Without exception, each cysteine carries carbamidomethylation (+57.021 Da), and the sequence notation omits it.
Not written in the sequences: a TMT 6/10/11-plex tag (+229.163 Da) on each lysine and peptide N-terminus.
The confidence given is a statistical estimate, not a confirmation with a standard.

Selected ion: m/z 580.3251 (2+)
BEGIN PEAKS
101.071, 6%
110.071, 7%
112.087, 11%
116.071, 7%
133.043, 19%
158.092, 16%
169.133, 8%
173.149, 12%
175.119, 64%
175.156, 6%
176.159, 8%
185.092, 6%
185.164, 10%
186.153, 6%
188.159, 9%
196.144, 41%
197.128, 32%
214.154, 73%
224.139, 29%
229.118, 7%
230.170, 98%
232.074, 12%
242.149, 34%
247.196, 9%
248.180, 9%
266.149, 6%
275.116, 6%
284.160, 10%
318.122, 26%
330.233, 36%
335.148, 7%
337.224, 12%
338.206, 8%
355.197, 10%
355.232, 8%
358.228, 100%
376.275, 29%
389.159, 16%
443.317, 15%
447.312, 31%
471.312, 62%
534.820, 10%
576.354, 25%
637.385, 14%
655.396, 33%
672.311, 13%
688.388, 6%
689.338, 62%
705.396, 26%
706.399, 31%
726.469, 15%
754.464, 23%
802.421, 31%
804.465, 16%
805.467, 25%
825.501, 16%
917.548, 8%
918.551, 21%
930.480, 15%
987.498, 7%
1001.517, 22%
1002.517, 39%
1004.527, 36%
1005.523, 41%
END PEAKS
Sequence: QLPSVACR [0.99]
Mods: only the fixed ones | Molecular formula: C46[13C]4H87N14[15N]O14S | Matched intensity: 49% | Bonds covered: 6 of 7 | Protein: Lamina-associated polypeptide 2, isoforms alpha/zeta (Tmpo, Q61033) | Protein positions: 511-518 | Taxon: Mus musculus | Neutral mass: 1158.636 Da
Assigned peaks:
y1 175.119
y2 335.148
y6 689.338
y7 802.421
b1 358.228
b2 471.312
b4 655.396
b5 754.464
b6 825.501
y1-NH3 158.092
y2-NH3 318.122
y3-NH3 389.159
y6-NH3 672.311
b4-H2O 637.385
a1 330.233
a2 443.317
a5 726.469
int. PSV-H2O 266.149
int. PSV 284.160
int. PSVA 355.197
immonium Q 101.071
immonium R-NH3 112.087
immonium C(cam) 133.043
intact tag 230.170

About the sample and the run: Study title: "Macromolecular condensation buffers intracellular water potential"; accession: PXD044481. The sample was prepared from Mus musculus. Experimental condition: material: primary lung fibroblasts; tmt channels: control, hypoosmotic, hyperosmotic, low temperature, high temperature (duplicates) mixed in one run. Digestion: trypsin. Data were collected with HCD fragmentation on Q Exactive.